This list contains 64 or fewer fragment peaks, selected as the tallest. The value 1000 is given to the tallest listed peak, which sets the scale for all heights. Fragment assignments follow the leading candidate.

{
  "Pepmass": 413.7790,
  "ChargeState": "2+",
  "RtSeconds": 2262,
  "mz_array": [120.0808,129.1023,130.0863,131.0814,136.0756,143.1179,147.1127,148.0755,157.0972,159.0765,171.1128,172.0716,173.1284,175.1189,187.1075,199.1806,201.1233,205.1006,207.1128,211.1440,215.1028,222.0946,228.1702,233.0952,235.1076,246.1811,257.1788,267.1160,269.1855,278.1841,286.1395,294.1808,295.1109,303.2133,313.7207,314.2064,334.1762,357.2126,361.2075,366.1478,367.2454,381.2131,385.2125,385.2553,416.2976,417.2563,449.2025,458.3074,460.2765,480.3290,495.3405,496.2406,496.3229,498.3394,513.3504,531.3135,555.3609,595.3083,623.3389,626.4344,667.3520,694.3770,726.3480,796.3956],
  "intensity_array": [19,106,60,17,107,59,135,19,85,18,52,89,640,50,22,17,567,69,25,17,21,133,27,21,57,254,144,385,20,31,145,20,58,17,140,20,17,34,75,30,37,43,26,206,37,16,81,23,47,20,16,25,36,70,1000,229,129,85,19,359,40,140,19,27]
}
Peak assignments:
147.11 → y1 +K
303.21 → y2 +R
416.30 → y3 +L
513.35 → y4 +P
257.18 → y4^2
626.43 → y5 +L
313.72 → y5^2
201.12 → b2 +SL
314.21 → b3 +L
129.10 → y1-H2O
130.09 → y1-NH3
495.34 → y4-H2O
496.32 → y4-NH3
173.13 → a2
211.14 → internal LP
367.25 → internal PLR
480.33 → internal LPLR
Suggested sequence: SLLPLRK
Match probability: 95%
Also possible: nothing close
Elemental formula: C38H71N11O9
Theoretical neutral mass: 825.5436 Da
Error: -0.2 ppm
Species: Phaffia rhodozyma
Further peaks fit a co-eluting peptide: MYAVDVK (2+, m/z 413.21): y2 246.18, b2 295.11, y3 361.21, b3 366.15, y4 460.28, y5 531.31, y6 694.38

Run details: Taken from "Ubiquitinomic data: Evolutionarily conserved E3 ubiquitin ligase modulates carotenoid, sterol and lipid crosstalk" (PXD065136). This sample is of Phaffia rhodozyma origin. Experimental condition: strain: CBS 6938; genotype: wild type; material: cells; time: 12 h culture; extract: K-ε-GG ubiquitin remnant peptide enrichment. The sample was digested using trypsin. Spectra were acquired by HCD fragmentation; the instrument was Q Exactive HF-X.